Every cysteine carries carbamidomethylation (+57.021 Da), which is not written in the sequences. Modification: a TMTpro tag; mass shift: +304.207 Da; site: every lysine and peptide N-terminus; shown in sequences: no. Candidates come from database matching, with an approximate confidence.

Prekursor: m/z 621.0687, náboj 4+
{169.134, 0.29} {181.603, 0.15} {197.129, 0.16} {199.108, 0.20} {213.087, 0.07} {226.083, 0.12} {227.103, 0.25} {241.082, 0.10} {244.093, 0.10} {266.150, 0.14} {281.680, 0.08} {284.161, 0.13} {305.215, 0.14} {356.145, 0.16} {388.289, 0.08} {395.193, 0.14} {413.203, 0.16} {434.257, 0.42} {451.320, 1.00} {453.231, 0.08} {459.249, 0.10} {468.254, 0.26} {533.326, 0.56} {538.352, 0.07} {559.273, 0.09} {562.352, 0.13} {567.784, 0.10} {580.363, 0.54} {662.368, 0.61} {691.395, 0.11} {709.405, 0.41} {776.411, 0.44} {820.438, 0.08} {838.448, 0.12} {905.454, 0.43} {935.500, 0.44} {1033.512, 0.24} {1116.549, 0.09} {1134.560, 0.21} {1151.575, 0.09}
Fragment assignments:
mz,ion
451.320,y1
580.363,y2
709.405,y3
838.448,y4
935.500,y5
468.254,y5++
1151.575,y7
434.257,b1
533.326,b2
662.368,b3
776.411,b4
905.454,b5
1033.512,b6
1134.560,b7
562.352,y2-H2O
281.680,y2-H2O++
691.395,y3-H2O
820.438,y4-H2O
459.249,y5-H2O++
567.784,y7-NH3++
1116.549,b7-H2O
169.134,PV-CO internal
197.129,PV internal
199.108,TP internal
226.083,EN-H2O internal
227.103,EP internal
244.093,EN internal
266.150,PVS-H2O internal
284.161,PVS internal
356.145,EPE internal
413.203,PVSE internal
305.215,cleaved tag
Candidate peptides:
- EVENEQTPVSEPEEEK (prob. 99%)
Mods: only the fixed ones; Chemical formula: C93[13C]14H171N21[15N]4O41; Mass error: +1.7 ppm; Share of listed intensity explained: 91%; Protein match: Band 4.1-like protein 2 (Epb41l2, O70318); Residues: 29-44; Organism: Mus musculus; Observed mass: 2480.246 Da

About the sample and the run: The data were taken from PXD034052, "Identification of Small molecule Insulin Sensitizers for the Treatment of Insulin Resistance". Sample: Mus musculus. The study develops a luminescence-based high-throughput assay for GLUT4 translocation and identifies a small-molecule insulin sensitizer that acts through Unc119 proteins, independently of PPAR. Proteomics samples were TMTpro 16-plex labelled, pooled and fractionated, so each run holds a mix of conditions. Conditions of this sample: multiplex: pooled TMTpro-16plex channels of mixed experimental conditions. Cleaved with trypsin. Acquisition: HCD on Orbitrap Eclipse.